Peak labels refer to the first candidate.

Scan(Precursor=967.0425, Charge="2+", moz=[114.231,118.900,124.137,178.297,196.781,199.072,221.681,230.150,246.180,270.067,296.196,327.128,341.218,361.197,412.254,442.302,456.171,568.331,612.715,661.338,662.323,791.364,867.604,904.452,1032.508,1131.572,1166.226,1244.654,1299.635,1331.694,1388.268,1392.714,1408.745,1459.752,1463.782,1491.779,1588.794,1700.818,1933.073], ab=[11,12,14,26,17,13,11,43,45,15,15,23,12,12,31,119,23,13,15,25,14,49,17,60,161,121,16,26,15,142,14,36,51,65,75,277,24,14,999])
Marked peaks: y2 +VK 246.180, y4 +PV 442.302, y13 1408.745, b3 +VLQ 341.218, b4 +A 412.254, b13 1392.714, b14 +V 1491.779, a14 1463.782, parent 1933.073, int VPV 296.196
Peptide candidates:
  VLQALGSEPIQYAVPVVK plus a sodium ion in place of a proton (+21.982 Da), site not determined, probability 40%
Precursor neutral mass: 1932.070 Da

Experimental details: The sample under study is from Homo sapiens. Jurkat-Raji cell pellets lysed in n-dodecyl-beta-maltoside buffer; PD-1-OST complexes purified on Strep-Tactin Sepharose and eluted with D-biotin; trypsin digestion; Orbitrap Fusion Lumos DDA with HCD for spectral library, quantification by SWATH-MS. Conditions of this sample: strain: Jurkat T cells with Raji B cells; material: cell lysate; extract: Strep-Tactin affinity purification of PD-1 complexes. Digestion protease: trypsin. Data acquired on Orbitrap Fusion Lumos. Processing: isotope clusters collapsed and converted to charge 1; other peaks left as measured.